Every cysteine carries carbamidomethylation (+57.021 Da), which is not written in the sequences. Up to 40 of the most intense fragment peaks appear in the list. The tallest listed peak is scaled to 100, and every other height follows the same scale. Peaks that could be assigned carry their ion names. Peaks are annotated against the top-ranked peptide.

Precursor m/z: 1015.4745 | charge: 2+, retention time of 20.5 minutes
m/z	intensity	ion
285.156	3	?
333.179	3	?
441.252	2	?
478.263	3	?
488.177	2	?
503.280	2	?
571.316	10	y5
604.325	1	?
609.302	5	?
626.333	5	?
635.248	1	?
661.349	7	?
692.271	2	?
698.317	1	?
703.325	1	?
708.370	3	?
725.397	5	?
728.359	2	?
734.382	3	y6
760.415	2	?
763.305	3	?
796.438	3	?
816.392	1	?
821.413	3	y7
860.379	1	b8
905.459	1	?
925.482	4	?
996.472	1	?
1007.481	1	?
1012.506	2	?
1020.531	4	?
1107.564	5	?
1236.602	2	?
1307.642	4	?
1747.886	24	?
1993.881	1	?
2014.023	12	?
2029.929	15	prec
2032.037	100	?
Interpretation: ELAASMEQWYSYPVEAR
Confidence: 90%
Modified residues: none
Chemical formula: C91H132N22O29S
Explained intensity: 13%
Cleavages seen: 4 of 16
Source protein: Two component regulator propeller domain protein (Amuc_0371, B2UN98)
Species: Akkermansia muciniphila
Neutral mass: 2028.934 Da
Order taken from the database: E1-Q8, W9-Y10, P13-R17

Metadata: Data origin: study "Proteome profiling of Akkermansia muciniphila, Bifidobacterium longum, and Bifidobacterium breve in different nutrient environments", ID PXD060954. Taxon: Akkermansia muciniphila ATCC BAA-835. Sample details: strain: ATCC BAA-835; treatment: monoculture; medium: BHI base medium; material: cell pellet; time: 24 h. Proteolytic enzyme: trypsin. Source instrument: timsTOF Pro.